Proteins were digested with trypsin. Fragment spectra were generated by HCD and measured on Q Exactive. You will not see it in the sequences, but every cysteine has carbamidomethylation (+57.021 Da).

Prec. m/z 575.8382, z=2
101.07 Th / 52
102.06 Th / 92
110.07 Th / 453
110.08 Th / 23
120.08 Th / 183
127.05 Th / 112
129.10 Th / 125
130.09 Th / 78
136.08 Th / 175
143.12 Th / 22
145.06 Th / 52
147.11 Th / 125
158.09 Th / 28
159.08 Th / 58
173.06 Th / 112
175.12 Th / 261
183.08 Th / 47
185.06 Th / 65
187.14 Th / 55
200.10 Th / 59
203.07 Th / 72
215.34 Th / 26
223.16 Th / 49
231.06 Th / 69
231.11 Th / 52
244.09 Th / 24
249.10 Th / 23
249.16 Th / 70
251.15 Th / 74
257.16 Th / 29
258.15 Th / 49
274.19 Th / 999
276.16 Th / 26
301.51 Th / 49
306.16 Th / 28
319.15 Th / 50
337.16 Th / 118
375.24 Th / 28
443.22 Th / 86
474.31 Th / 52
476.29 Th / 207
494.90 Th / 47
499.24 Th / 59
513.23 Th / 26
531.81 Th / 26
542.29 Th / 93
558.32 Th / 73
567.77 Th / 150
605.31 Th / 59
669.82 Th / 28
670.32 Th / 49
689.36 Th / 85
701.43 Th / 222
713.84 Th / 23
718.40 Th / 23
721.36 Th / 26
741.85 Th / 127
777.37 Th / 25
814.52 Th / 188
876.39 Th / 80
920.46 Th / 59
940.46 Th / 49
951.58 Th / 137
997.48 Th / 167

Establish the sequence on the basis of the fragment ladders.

The precursor m/z of 575.8382 at charge 2+ translates to a neutral mass of 1149.662 Da.

From a start of water plus a proton (19.018), the y ions read from the C-terminal end:
y1 175.12: +156.10 = R
y2 274.19: +99.07 = V
y3 375.24: +101.05 = T
y4 474.31: +99.07 = V
y6 701.43: +227.12 = a mass that would fit A + R, or L/I + N, or Q + V
y7 814.52: +113.09 = L/I
y8 951.58: +137.06 = H
How far from the last y ion to MH+? 199.09 = a mass that would fit A + Q

b-ion series, N-terminus onward, starting at 1.007 (a proton):
b2 200.10: +199.09 = a mass that would fit A + Q
b3 337.16: +137.06 = H

Sequence with mass gaps: (199.09 Da)HL(227.12 Da)VTVR. Each L may be isoleucine.

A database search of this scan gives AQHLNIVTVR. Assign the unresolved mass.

199.09: AQ, 199.096 by calculation
227.12: NI, 227.127 by calculation
Total: 1149.662 Da calculated, 1149.662 Da from the precursor.

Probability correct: 0.99
Peaks accounted for: 274.19: y2 | 110.07: imm. H | 175.12: y1 | 701.43: y6 | 476.29: y8^2 | 814.52: y7 | 951.58: y8 | 337.16: b3 | 251.15: int(HL) | 200.10: b2 | 101.07: imm. Q | 474.31: y4 | 319.15: b3-H2O | 223.16: int(HL-CO) | 183.08: b2-NH3 | 257.16: y2-NH3 | 158.09: y1-NH3 | 375.24: y3 | 531.81: y9-NH3^2